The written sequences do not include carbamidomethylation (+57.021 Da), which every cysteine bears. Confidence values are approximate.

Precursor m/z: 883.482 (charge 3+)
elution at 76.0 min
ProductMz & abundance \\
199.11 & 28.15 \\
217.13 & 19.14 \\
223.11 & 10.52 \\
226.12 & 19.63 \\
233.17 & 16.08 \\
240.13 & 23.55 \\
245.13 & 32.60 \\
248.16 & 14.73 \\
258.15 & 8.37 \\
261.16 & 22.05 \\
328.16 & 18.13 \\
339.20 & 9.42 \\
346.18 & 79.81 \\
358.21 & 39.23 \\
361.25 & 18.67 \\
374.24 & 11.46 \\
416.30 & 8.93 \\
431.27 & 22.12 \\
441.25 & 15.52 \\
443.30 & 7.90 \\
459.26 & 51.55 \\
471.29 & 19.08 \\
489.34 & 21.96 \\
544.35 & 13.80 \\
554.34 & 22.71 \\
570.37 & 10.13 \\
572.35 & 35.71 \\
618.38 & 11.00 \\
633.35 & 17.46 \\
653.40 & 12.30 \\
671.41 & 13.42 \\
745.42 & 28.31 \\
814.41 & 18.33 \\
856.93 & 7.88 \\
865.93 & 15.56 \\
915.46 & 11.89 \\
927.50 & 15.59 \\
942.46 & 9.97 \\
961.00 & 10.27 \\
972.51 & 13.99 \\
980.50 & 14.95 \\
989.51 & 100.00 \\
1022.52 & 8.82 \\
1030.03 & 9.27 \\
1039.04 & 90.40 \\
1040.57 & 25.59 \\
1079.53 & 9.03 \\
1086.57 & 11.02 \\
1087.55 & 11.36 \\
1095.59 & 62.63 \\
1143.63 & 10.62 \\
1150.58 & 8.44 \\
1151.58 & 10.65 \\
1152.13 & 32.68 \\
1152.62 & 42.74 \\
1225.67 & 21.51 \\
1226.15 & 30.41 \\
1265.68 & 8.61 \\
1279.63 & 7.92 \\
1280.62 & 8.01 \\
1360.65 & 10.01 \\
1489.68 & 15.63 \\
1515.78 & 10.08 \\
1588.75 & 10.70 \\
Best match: TPFLLVGTQSDLRDDASTIEKLTK - 90%
Monoisotopic mass: 2647.4069 Da
Matched intensity: 71%
Bonds covered: 11 of 23
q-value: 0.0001
From protein: Small monomeric GTPase (DPMN_128980, A0A9D4H4Y2)
Protein's organism: Dreissena polymorpha
Assignments: [(989.51, "y18(2+)"), (1039.04, "y19(2+)"), (346.18, "b3"), (1095.59, "y20(2+)"), (459.26, "b4"), (358.21, "internal PFL"), (572.35, "b5"), (1152.13, "y21(2+)"), (245.13, "internal PF"), (745.42, "y13(2+)"), (199.11, "b2"), (240.13, "internal EK-18"), (554.34, "b5-18"), (431.27, "a4"), (261.16, "internal FL"), (489.34, "y4"), (1225.67, "y22(2+)"), (217.13, "internal PF-28"), (361.25, "y3"), (328.16, "b3-18"), (233.17, "internal FL-28"), (441.25, "b4-18"), (980.50, "y18-18(2+)"), (248.16, "y2"), (544.35, "a5"), (671.41, "b6"), (653.40, "b6-18"), (374.24, "internal FLL"), (1086.57, "y20-18(2+)"), (618.38, "y5"), (961.00, "y17(2+)"), (570.37, "internal PFLLV"), (1030.03, "y19-18(2+)"), (1265.68, "y23-17(2+)"), (258.15, "internal EK"), (856.93, "b16-17(2+)")]

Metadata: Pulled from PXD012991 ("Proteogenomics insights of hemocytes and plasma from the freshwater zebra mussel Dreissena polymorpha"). Sampled organism(s): Dreissena polymorpha. The digest was prepared with trypsin. The instrument used was Q Exactive.